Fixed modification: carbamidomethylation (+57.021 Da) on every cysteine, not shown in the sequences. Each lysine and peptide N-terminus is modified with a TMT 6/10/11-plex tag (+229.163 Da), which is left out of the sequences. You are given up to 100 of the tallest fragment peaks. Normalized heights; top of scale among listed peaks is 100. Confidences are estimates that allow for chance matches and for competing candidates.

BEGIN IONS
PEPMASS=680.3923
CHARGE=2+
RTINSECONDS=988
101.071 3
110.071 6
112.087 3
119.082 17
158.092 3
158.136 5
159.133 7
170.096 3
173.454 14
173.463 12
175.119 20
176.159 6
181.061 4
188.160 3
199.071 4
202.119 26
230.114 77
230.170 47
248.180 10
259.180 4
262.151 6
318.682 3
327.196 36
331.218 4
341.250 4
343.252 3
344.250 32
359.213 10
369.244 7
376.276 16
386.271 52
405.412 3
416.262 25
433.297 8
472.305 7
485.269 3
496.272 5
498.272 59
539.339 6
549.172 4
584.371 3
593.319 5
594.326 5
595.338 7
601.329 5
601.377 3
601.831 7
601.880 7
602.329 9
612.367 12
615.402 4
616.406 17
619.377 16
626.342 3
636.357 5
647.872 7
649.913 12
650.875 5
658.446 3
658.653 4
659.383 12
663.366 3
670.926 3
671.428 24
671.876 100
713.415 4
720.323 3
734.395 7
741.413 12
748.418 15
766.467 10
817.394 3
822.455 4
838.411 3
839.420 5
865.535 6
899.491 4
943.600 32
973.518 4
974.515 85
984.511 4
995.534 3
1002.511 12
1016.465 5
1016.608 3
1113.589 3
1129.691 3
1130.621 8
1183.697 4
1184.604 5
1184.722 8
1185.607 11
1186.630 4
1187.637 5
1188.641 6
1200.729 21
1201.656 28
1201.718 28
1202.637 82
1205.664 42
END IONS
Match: RPEEWGK
Est. probability: 95%
Precursor mass error: -0.9 ppm
Matched intensity: 29%
Observed mass: 1358.770 Da
Explained peaks: 376.276 = y1; 433.297 = y2; 619.377 = y3; 748.418 = y4; 974.515 = y6; 386.271 = b1; 612.367 = b3; 741.413 = b4; 984.511 = b6; 595.338 = b3-17; 584.371 = a3; 713.415 = a4; 671.876 = parent-17^2; 112.087 = imm. R-17; 230.170 = intact tag

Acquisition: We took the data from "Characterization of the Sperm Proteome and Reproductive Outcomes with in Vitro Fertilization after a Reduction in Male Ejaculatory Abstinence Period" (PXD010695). Sample: Homo sapiens. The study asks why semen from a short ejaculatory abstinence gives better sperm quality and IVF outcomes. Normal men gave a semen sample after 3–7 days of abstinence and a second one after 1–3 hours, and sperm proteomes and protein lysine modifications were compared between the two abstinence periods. The sample: material: sperm from semen; clinical group: normal. Digestion protease: trypsin. Instrument: Orbitrap Fusion; fragmentation: HCD.